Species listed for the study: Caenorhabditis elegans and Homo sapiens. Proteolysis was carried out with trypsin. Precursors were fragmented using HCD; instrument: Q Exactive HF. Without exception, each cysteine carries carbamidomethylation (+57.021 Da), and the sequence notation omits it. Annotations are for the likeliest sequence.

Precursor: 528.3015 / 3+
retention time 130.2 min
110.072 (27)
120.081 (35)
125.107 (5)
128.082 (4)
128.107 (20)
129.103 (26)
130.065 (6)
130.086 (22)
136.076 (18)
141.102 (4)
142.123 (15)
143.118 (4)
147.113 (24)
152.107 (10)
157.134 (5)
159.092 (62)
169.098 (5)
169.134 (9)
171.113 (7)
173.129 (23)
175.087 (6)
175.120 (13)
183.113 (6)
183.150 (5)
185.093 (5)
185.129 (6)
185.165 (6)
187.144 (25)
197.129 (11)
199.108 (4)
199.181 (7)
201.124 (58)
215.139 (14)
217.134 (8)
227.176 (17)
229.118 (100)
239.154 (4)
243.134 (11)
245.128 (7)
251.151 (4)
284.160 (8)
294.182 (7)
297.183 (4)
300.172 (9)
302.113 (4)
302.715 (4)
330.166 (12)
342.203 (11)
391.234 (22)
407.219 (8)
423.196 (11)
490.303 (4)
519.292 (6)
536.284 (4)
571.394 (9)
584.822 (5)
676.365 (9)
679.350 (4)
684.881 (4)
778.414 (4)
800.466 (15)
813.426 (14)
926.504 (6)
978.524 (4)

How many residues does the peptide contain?
14 residues in total.

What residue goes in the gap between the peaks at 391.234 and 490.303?
The match is valine (V): gap 99.069, residue mass 99.068.

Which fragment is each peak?
147.113 = y1; 294.182 = y2; 391.234 = y3; 490.303 = y4; 676.365 = y6; 813.426 = y7; 407.219 = y7²⁺; 926.504 = y8; 584.822 = y10²⁺; 684.881 = y12²⁺; 215.139 = b2; 129.103 = y1-H2O; 130.086 = y1-NH3; 197.129 = b2-H2O; 284.160 = b3-H2O; 187.144 = a2; 330.166 = internal SIE; 423.196 = internal HGEV; 110.072 = imm. H; 120.081 = imm. F

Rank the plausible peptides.
LTSIELLHGEVPFK, near certain, 99%